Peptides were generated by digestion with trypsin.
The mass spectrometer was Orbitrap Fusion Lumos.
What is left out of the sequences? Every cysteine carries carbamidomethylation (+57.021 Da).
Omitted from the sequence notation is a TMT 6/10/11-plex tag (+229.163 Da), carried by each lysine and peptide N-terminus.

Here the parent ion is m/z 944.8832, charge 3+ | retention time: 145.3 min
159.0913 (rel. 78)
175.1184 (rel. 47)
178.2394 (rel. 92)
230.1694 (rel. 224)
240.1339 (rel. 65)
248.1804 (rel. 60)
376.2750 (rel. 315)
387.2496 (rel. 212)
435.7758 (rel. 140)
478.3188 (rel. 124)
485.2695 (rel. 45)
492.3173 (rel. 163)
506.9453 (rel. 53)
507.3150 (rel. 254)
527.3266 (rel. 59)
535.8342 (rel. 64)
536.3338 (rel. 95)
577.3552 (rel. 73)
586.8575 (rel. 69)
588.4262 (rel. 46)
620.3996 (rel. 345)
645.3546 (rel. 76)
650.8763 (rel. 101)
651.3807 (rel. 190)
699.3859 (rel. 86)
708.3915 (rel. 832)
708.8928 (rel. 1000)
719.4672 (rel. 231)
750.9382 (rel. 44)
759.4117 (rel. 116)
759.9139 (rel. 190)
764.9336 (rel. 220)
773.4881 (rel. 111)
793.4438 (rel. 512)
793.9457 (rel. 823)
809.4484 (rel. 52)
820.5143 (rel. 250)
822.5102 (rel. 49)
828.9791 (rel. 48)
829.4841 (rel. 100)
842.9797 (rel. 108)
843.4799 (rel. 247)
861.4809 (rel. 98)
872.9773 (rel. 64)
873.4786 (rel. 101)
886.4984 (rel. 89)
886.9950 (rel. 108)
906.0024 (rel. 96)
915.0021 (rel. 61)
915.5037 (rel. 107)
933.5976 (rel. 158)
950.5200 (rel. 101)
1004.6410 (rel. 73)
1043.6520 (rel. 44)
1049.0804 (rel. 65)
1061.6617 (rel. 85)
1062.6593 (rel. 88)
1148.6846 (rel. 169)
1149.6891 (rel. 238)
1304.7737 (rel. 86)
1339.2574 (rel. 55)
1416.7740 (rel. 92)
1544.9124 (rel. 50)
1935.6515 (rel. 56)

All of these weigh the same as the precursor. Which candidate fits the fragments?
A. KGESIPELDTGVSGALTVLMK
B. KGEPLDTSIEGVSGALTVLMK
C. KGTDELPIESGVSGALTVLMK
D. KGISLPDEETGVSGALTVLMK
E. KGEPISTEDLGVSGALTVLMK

Which one? E, KGEPISTEDLGVSGALTVLMK. b and y ion matches: 19 for A, 20 for B, 16 for C, 16 for D and 23 for E.

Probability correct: 99%
Assignments: 230.1694 is whole tag, 376.2750 is y1, 387.2496 is b3++, 435.7758 is b4++, 492.3173 is b5++, 507.3150 is y2, 527.3266 is b6-NH3++, 535.8342 is b6++, 577.3552 is b7-H2O++, 620.3996 is y3, 650.8763 is b8++, 699.3859 is b9-H2O++, 708.3915 is b9++, 708.8928 is b9++ isotope, 719.4672 is y4, 764.9336 is b10++, 773.4881 is b3, 793.4438 is b11++, 793.9457 is b11++ isotope, 820.5143 is y5, 842.9797 is b12++, 873.4786 is y15-NH3++, 886.4984 is b13++, 886.9950 is b13++ isotope, 906.0024 is b14-H2O++, 915.0021 is b14++, 915.5037 is b14++ isotope, 933.5976 is y6, 950.5200 is b15++, 1004.6410 is y7, 1043.6520 is y8-H2O, 1049.0804 is b17-NH3++, 1061.6617 is y8, 1062.6593 is y8 isotope, 1148.6846 is y9, 1149.6891 is y9 isotope, 1304.7737 is y11